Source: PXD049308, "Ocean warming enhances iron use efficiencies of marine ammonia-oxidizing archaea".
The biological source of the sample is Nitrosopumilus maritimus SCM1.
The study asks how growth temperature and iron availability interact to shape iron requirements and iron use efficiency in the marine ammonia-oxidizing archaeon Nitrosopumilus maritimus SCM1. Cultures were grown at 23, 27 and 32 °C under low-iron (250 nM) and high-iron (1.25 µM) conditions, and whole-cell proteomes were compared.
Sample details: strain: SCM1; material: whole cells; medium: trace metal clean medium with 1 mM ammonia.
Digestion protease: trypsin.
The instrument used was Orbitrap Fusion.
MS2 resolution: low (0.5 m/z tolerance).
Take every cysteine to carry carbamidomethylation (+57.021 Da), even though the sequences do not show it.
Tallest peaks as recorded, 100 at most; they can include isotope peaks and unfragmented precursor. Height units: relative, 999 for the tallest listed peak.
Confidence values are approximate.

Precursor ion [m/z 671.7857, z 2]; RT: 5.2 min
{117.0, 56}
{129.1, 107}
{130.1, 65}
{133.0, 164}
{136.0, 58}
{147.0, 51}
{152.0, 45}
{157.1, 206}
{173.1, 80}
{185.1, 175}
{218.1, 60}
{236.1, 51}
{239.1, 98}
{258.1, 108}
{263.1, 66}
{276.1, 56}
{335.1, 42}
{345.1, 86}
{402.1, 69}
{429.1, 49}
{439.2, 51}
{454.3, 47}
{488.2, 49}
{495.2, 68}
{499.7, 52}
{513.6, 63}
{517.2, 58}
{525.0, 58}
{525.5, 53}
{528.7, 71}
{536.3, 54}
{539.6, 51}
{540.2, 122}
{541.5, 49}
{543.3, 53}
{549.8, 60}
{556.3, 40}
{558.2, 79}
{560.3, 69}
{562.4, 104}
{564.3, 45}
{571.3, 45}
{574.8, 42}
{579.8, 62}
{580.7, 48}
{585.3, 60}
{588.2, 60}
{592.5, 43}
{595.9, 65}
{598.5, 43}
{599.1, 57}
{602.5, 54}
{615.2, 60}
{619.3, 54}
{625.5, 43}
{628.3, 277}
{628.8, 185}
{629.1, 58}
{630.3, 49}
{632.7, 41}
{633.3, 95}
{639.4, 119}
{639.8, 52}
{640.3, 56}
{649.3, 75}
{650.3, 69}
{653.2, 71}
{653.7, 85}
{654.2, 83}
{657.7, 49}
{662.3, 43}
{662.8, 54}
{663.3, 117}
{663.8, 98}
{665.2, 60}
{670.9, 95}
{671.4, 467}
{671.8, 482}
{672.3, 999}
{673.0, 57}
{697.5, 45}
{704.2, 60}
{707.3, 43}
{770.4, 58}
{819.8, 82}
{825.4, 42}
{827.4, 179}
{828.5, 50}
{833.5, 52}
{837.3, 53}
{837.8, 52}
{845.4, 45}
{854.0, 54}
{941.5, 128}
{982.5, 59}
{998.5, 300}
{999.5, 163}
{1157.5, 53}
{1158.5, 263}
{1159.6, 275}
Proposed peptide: SPCGNGTETYEK
Confidence in the match: 99%
Elemental formula: C54H83N15O23S
Calculated monoisotopic mass: 1341.5507 Da
Precursor error: +4.6 ppm
Explained intensity: 27%
Bonds covered: 10 of 11
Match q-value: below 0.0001
Organism: Nitrosopumilus maritimus
Neutral mass: 1341.557 Da
Order taken from the database: T7-E8
Assigned peaks: 998.5 y9, 628.3 y11++, 1158.5 y10, 157.1 a2, 827.4 y7, 185.1 b2, 999.5 y9 isotope, 941.5 y8, 540.2 y4, 129.1 y1-H2O, 345.1 b3, 402.1 b4, 579.8 y10++, 770.4 y6, 136.0 Y immonium, 276.1 y2, 662.8 prec-H2O++, 499.7 y9++, 147.0 y1, 439.2 y3, 828.5 y7 isotope, 488.2 a5